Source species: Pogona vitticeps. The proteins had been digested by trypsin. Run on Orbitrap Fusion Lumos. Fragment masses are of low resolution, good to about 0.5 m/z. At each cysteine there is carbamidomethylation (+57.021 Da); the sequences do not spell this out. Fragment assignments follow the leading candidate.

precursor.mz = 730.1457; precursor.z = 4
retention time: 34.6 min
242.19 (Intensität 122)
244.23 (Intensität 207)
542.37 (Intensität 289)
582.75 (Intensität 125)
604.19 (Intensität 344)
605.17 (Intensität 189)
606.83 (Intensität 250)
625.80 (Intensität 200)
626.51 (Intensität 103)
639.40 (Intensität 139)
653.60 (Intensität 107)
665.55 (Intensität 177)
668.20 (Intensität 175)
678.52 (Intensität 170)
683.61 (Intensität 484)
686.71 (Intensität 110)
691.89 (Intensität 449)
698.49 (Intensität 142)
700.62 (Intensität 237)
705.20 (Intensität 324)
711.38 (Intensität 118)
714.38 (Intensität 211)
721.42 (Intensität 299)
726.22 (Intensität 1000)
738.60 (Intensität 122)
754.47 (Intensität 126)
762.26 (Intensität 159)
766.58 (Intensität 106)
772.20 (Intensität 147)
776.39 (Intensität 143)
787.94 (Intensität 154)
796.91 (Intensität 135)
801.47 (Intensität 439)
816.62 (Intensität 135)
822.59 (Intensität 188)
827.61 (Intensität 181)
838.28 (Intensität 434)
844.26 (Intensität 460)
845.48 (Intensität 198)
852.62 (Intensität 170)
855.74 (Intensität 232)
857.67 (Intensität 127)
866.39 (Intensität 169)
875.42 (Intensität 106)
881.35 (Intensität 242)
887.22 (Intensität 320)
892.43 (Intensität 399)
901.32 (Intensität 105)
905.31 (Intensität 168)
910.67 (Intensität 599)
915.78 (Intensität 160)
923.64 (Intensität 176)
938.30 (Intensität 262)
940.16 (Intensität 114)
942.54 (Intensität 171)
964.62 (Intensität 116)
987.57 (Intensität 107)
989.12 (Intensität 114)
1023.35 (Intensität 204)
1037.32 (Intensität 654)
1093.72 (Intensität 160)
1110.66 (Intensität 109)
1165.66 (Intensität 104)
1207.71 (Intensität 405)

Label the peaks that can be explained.
y2 244.23; y6 639.40; y11 1110.66; y12 1207.71; y15²⁺ 796.91; y18²⁺ 938.30; y20²⁺ 1037.32; y20³⁺ 691.89; y23³⁺ 801.47; y24³⁺ 844.26; y25³⁺ 887.22; y26³⁺ 910.67; b26³⁺ 892.43; b3-H2O 242.19; b7-H2O 714.38; b6 or y12²⁺ 604.19; y9 or b9 942.54; y21²⁺ or y11-NH3 1093.72

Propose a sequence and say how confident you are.
TSAEQSKLPTGPQEKKPPASSEGKPLPK [near certain]

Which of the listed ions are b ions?
b26.

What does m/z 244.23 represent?
The ion at m/z 244.23 is y2, corresponding to the last 2 residues (PK), charge 1+.

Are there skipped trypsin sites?
Uncut after K7 and K15; total 2.

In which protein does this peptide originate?
Protein bassoon isoform X1 (BSN, A0ABM5FKL8), residues 556 to 583.